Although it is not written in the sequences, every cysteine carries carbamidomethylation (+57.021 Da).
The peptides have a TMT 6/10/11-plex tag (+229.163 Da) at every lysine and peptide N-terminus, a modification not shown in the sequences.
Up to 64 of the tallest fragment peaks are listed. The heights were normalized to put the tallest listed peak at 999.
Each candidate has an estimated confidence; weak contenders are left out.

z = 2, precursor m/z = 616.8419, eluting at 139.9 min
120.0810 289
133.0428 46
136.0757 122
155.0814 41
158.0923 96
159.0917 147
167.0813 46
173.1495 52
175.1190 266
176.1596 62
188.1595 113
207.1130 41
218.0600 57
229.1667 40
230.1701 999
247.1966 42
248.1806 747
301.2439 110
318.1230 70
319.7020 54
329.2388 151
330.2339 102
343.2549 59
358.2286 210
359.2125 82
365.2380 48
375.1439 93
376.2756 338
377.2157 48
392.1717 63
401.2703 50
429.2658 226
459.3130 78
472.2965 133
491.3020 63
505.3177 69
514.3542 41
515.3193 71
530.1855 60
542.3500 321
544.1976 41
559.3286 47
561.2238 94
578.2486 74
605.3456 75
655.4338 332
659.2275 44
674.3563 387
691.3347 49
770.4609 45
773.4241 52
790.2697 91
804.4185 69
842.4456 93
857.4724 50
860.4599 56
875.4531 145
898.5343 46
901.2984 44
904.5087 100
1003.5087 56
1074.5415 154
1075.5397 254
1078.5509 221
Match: QALLWGCR (confidence 99%)
Mass error: -0.5 ppm | Matched intensity: 42% | Source protein: 1-phosphatidylinositol 4,5-bisphosphate phosphodiesterase beta-3 (PLCB3, Q01970) | Location: 352-359 | Organism: Homo sapiens | Observed mass: 1231.669 Da | Stretches of unproven order: none
What each peak is:
230.1701 intact tag
655.4338 b4
542.3500 b3
175.1190 y1
429.2658 b2
358.2286 b1
159.0917 imm W
875.4531 y7
330.2339 a1
158.0923 y1-NH3
561.2238 y4-NH3
375.1439 y3-NH3
578.2486 y4
318.1230 y2-NH3
804.4185 y6
392.1717 y3
401.2703 a2
691.3347 y5
898.5343 b6
133.0428 imm C(cam)
514.3542 a3

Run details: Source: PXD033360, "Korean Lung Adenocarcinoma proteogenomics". The biological source of the sample is Homo sapiens. Experimental condition: material: lung tissue; clinical group: never-smoker lung adenocarcinoma without EGFR or ALK alteration; extract: tryptic peptides, high-pH reversed-phase fraction, global proteome; fraction: 20. Protein digestion was performed with trypsin. Instrument: Q Exactive; fragmentation: HCD.